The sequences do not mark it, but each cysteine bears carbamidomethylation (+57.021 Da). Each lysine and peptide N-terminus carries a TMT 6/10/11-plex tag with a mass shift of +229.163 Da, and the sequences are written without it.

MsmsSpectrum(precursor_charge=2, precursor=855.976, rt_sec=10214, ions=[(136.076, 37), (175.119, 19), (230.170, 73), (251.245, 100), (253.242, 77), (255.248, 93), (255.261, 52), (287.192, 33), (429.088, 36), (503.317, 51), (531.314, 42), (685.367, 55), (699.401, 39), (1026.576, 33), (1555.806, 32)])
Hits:
  GPFPAVLDLYAYR (confidence 0.90)
Mods: only the fixed ones
Molecular formula: C80[13C]4H124N17[15N]O20
Calculated monoisotopic mass: 1709.9344 Da
Share of listed intensity explained: 49%
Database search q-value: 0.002
Protein match: Acyl-coenzyme A thioesterase 1-like (A0A3Q2CSJ8)
Location: 178-190
Protein's organism: Cyprinodon variegatus
Annotation:
| m/z | ion |
|---|---|
| 175.119 | y1 |
| 685.367 | y5 |
| 287.192 | b1 |
| 531.314 | b3 |
| 699.401 | b5 |
| 1026.576 | b8 |
| 503.317 | a3 |
| 136.076 | immonium Y |
| 230.170 | tag ion |

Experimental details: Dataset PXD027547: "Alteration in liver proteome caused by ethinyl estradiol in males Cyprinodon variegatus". Species sampled: Cyprinodon variegatus. Experimental condition: run type: fraction series; material: liver; sex: male; TMT mix: 5 ethinyl estradiol 100 ng/L pools and 5 solvent control (DMSO) pools; time: 7 days exposure. Digestion enzyme: trypsin. The instrument used was LTQ Orbitrap Elite.